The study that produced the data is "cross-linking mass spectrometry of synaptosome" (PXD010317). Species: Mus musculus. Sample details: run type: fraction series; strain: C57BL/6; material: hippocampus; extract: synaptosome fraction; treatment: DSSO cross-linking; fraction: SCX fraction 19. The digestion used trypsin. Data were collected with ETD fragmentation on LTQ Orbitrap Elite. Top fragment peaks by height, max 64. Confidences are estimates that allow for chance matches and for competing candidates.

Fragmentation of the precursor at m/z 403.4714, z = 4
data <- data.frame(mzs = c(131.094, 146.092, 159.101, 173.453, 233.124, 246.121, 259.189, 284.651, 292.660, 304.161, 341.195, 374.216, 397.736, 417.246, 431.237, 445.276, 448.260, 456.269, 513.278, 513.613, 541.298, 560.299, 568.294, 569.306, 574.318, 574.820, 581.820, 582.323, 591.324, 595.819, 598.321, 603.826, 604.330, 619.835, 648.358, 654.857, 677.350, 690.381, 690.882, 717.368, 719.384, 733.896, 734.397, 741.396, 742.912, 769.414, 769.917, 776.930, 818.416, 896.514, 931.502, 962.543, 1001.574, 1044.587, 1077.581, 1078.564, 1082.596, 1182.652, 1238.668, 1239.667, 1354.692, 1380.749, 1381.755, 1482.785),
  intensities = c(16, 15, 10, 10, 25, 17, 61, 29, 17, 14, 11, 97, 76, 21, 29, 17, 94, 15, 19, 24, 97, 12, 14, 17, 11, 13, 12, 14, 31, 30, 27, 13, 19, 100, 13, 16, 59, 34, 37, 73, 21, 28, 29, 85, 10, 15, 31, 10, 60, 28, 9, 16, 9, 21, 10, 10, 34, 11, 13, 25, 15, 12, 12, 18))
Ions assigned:
131.09: z1 +K
259.19: z2 +K
374.22: z3 +D
431.24: z4 +G
568.29: z5 +H
284.65: z5 2+
341.20: z6 2+ +I
397.74: z7 2+ +L
448.26: z8 2+ +T
541.30: z9 2+ +W
598.32: z10 2+ +N
654.86: z11 2+ +I
690.38: z12 2+ +A
733.90: z13 2+ +S
769.41: z14 2+ +A
513.28: z14 3+
146.09: c2 +GA
233.12: c3 +S
304.16: c4 +A
417.25: c5 +I
717.37: c7 +NW
818.42: c8 +T
931.50: c9 +L
1044.59: c10 +I
591.32: c11 2+ +H
1238.67: c12 +G
619.84: c12 2+
677.35: c13 2+ +D
741.40: c14 2+ +K
569.31: z5+H
896.51: z8+H
1082.60: z9+H
513.61: z14 3+ iso1
690.88: z12 2+ iso1
734.40: z13 2+ iso1
Best candidate: GASAINWTLIHGDKK, 99%
Formula: C72H115N21O21; Theoretical neutral mass: 1609.8576 Da; Share of listed intensity explained: 76%; Cleavages seen: 14 of 14; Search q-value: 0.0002; Source protein: Cytosolic 10-formyltetrahydrofolate dehydrogenase (Aldh1l1, Q8R0Y6); Protein's organism: Mus musculus; Precursor neutral mass: 1609.856 Da